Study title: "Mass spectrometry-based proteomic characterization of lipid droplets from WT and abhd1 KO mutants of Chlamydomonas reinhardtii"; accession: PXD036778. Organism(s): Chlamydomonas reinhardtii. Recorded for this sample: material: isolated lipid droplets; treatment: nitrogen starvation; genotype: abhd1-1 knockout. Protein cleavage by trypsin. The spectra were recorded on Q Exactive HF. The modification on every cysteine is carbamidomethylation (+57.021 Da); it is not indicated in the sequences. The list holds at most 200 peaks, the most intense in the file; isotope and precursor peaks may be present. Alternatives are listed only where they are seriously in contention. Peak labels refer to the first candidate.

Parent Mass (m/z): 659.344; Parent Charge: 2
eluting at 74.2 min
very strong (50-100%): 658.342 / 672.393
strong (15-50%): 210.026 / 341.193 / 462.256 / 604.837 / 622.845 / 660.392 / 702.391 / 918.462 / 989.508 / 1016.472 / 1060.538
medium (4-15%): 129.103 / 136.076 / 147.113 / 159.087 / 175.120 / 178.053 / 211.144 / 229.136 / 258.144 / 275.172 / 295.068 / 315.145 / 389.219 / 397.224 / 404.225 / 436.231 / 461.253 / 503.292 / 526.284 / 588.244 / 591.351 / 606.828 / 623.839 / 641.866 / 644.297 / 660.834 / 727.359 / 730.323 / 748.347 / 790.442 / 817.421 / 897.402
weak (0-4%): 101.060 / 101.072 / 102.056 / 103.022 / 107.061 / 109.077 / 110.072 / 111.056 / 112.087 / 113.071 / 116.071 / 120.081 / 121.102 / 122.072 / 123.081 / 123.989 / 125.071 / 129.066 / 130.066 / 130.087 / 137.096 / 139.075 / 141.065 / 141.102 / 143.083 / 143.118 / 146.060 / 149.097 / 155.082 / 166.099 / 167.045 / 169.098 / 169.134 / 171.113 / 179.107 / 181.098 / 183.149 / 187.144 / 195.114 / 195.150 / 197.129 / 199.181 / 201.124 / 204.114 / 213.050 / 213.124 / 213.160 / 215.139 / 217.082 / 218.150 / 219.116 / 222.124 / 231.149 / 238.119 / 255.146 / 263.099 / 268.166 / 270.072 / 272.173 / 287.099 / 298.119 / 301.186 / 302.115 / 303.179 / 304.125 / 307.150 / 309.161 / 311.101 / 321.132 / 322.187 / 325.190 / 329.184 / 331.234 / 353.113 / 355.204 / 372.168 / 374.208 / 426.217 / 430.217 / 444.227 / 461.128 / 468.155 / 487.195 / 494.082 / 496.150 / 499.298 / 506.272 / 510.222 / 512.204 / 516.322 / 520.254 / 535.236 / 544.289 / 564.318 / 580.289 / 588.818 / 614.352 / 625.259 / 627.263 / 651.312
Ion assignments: 1060.538 y10, 918.462 y8, 702.391 y6, 989.508 y9, 258.144 b3, 817.421 y7, 129.103 y1-H2O, 147.113 y1, 487.195 DWNA internal, 218.150 y2, 130.087 y1-NH3, 329.184 b4, 516.322 y5, 331.234 y3, 372.168 WNA internal, 201.124 y2-NH3, 301.186 a4, 141.065 b2-H2O
Best hit: TGVAATDWNAIAK - 0.99
Mods: none; Elemental formula: C58H92N16O19; Theoretical neutral mass: 1316.6725 Da; Matched intensity: 18%; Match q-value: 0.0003; Residues the ladder does not order: T1-V3, N9-A10